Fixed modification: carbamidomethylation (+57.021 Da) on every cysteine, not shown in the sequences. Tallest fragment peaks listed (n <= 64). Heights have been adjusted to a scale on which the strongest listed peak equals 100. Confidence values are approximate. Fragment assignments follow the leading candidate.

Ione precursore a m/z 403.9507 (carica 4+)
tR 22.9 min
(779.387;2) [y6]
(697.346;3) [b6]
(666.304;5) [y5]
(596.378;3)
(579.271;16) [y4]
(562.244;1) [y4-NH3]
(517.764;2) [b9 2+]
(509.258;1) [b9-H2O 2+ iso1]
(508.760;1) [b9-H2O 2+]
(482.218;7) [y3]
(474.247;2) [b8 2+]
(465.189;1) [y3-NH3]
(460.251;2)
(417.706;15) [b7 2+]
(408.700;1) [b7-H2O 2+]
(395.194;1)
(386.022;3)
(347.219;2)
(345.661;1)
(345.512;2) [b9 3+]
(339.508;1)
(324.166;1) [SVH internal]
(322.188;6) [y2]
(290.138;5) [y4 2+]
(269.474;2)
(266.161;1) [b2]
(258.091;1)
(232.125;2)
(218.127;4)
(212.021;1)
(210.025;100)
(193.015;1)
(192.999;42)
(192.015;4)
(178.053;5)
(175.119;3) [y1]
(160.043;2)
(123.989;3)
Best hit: HKNMSVHLSPCFR
Chance of being right: 0.99
Could also be: none found
Chemical formula: C69H109N23O18S2 | Precursor error: -1.6 ppm | Share of listed intensity explained: 30% | Bonds covered: 8 of 12 | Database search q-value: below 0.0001 | Neutral mass: 1611.774 Da | Order not fixed by the main ion series: H1-K2, N3-V6

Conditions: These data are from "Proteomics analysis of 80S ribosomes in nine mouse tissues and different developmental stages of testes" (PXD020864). The sample under study is from Mus musculus. Sample conditions: material: liver; time: adult; extract: 80S ribosome (monosome) proteins. The proteins had been digested by trypsin. Acquired on Orbitrap Fusion Lumos with HCD.